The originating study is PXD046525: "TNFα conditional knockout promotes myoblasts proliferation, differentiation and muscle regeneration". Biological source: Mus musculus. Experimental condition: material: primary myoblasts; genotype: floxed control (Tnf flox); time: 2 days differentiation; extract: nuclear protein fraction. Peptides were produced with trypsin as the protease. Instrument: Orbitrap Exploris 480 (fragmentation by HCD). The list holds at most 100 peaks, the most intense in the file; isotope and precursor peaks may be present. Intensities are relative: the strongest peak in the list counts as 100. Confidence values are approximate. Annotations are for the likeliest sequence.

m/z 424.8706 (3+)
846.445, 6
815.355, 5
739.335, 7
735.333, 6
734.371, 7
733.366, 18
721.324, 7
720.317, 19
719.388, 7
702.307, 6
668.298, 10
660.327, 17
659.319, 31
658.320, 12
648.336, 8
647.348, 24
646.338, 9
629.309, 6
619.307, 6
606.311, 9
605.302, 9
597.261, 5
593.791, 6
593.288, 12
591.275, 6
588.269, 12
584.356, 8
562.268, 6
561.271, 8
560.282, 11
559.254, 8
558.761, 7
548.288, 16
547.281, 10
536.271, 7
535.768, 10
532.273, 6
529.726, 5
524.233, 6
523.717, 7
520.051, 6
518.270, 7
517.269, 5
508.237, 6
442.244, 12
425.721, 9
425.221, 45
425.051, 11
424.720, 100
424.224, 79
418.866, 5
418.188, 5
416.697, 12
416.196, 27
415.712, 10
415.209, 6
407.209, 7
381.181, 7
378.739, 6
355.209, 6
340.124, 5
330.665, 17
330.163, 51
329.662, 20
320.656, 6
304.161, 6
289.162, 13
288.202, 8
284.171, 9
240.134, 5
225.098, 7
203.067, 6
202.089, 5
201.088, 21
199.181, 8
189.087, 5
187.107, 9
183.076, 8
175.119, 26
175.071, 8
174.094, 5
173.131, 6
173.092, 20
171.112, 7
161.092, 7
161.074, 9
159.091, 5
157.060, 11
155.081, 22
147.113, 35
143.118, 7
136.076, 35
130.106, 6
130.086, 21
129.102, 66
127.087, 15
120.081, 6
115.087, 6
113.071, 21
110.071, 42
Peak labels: 147.113 y1, 284.171 y2, 355.209 y3, 442.244 y4, 605.302 y5, 733.366 y7, 846.445 y8, 535.768 y10++, 593.288 y11++, 203.067 b2, 597.261 b6, 668.298 b7, 129.102 y1-H2O, 130.086 y1-NH3, 588.269 y5-NH3, 658.320 y6-H2O, 659.319 y6-NH3, 329.662 y6-H2O++, 330.163 y6-NH3++, 415.209 y8-NH3++, 175.071 a2, 418.866 precursor-H2O+++, 340.124 internal DSH, 110.071 immonium H, 136.076 immonium Y, 130.106 y1-H2O isotope, 330.665 y6-NH3++ isotope, 536.271 y10++ isotope, 593.791 y11++ isotope, 660.327 y6-NH3 isotope, 734.371 y7 isotope
Candidates, best first:
- SDSHLGAYSAHK - 99%
Modified residues: none
Elemental formula: C54H81N17O19
Theoretical neutral mass: 1271.5895 Da
Share of listed intensity explained: 38%
Bonds covered: 10 of 11
Precursor neutral mass: 1271.590 Da